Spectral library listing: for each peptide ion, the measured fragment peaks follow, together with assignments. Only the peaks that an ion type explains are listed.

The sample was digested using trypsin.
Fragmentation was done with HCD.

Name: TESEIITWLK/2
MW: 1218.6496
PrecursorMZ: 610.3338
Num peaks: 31
129.102 23 y1-H2O
130.086 7 y1-NH3
147.113 17 y1
159.091 8 immonium W
187.144 6 internal IT-CO
189.086 7 internal ES-CO
199.071 2 internal ES-H2O
203.102 100 a2
213.087 3 b2-H2O
215.139 7 internal IT
217.081 13 internal ES
231.097 60 b2
260.196 12 y2
288.134 6 internal TW
300.118 8 b3-H2O
318.129 6 b3
330.164 10 internal SEI
383.206 3 internal ITW-H2O
401.217 6 internal ITW
429.163 6 b4-H2O
446.277 18 y3
447.170 6 b4
542.240 2 b5-H2O
547.325 33 y4
601.329 8 prec-H2O++
660.408 34 y5
773.494 27 y6
902.542 14 y7
971.548 3 y8-H2O
989.566 88 y8
1118.608 2 y9
How sure: 99%

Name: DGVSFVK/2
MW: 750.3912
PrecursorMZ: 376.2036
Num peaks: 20
120.081 45 immonium F
129.102 40 y1-H2O
130.086 19 y1-NH3
145.061 18 a2
147.113 43 y1
157.097 3 internal GV
173.055 15 b2
207.113 15 internal SF-CO
228.170 3 y2-H2O
235.107 32 internal SF
244.128 7 a3
246.181 30 y2
272.125 3 b3
316.164 8 internal VSF-H2O
334.175 10 internal VSF
367.195 2 prec-H2O++
393.248 12 y3
480.281 100 y4
579.347 20 y5
636.368 9 y6
How sure: 99%

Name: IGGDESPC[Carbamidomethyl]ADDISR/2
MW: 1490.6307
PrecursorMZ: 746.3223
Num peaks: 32
171.113 6 b2
173.056 3 internal GD
175.119 4 y1
199.071 2 internal ES-H2O
201.123 3 internal IS
217.082 4 internal ES
228.134 3 b3
230.077 5 internal GGD
245.076 7 internal DE
262.151 6 y2
302.097 3 internal GDE
332.108 3 internal DES
343.160 11 b4
359.119 7 internal GGDE
375.235 8 y3
467.209 17 y8++
490.263 8 y4
510.725 4 y9++
541.228 4 b6-H2O
559.234 4 b6
605.287 6 y5
676.327 8 y6
680.776 3 y13-H2O++
737.325 3 prec-H2O++
836.358 8 y7
933.409 100 y8
1020.440 32 y9
1131.469 4 y10-H2O
1149.486 10 y10
1264.505 2 y11
1321.534 4 y12
1378.554 11 y13
How sure: 99%

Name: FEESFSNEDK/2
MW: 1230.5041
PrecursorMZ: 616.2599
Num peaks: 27
120.081 100 immonium F
129.102 15 y1-H2O
130.086 3 y1-NH3
147.113 13 y1
207.113 3 internal SF-CO
235.107 3 internal SF
241.081 2 internal EE-H2O
244.093 2 internal NE
249.123 83 a2
259.091 2 internal EE
262.140 10 y2
277.118 46 b2
359.120 2 internal NED
373.172 2 y3-H2O
391.180 2 y3
406.161 5 b3
488.201 2 y4-NH3
505.224 11 y4
574.247 3 y5-H2O
592.255 28 y5
739.323 18 y6
808.345 2 y7-H2O
826.357 41 y7
937.391 23 y8-H2O
955.402 76 y8
1066.426 7 y9-H2O
1084.436 15 y9
How sure: 99%